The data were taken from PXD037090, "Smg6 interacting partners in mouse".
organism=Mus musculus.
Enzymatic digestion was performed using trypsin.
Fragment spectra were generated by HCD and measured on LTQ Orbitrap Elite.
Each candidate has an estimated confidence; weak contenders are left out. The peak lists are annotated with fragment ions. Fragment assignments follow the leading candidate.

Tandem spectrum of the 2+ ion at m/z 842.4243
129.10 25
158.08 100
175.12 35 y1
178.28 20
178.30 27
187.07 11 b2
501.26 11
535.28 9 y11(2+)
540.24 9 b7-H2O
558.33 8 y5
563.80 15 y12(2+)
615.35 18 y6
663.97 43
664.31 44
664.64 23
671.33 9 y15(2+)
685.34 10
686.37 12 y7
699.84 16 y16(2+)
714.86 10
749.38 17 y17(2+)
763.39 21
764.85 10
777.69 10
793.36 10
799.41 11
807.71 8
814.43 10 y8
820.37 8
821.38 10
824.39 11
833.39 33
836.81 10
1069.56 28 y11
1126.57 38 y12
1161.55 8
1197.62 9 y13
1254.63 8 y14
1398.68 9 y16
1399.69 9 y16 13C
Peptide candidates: {"GEVGSGAGPGTQAGPSAKR": "secure, 99%"}
Modifications: none | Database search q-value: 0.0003 | From protein: Ubiquitin carboxyl-terminal hydrolase 19 (Usp19, Q3UJD6) | Location: 189-207 | Protein's organism: Mus musculus | Order not fixed by the main ion series: G1-E2, P9-T11, P15-K18